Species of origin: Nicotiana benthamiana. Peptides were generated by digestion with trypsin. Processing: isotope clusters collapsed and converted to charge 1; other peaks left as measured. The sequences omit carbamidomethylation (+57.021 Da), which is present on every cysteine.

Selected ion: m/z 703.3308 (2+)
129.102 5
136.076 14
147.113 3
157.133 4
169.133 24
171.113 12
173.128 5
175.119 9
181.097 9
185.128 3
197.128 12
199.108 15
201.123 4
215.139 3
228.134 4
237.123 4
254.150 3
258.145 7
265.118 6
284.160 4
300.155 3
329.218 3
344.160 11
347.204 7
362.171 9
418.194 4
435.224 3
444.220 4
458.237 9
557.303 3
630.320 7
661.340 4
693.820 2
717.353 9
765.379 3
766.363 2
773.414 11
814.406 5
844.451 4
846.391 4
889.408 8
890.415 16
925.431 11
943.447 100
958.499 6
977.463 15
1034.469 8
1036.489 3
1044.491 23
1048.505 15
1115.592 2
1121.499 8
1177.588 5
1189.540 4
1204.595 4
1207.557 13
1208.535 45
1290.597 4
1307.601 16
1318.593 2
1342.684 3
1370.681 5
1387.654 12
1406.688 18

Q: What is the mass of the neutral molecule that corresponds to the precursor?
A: Neutral mass = 2 × (m/z − 1.00728) = 1404.647 Da.

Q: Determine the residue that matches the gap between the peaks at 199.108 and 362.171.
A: Here the gap is 163.063, a match for tyrosine (Y) with its residue mass of 163.063.

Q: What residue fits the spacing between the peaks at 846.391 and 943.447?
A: The gap equals 97.056 and corresponds to proline (P), which has a residue mass of 97.053.

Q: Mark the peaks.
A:
  136.076 imm(Y)
  171.113 a2
  175.119 y1
  181.097 b2-H2O
  199.108 b2
  237.123 TY-CO internal
  265.118 TY internal
  344.160 b3-H2O
  347.204 y3
  362.171 b3
  444.220 y4-H2O
  630.320 y6
  717.353 y7
  846.391 y8
  925.431 y9-H2O
  943.447 y9
  1044.491 y10
  1189.540 y11-H2O
  1207.557 y11
  1290.597 y12-H2O

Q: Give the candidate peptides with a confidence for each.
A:
  PTYTPESPADATR [99%]

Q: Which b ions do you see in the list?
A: b2 and b3.

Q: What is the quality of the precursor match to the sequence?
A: m/z calculated: 703.3333. Resulting error: -3.6 ppm.

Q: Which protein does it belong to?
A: transketolase (LOC104230044, A0A1U7WM95, Nicotiana sylvestris), residues 422 to 434 (shared; other genes: 2).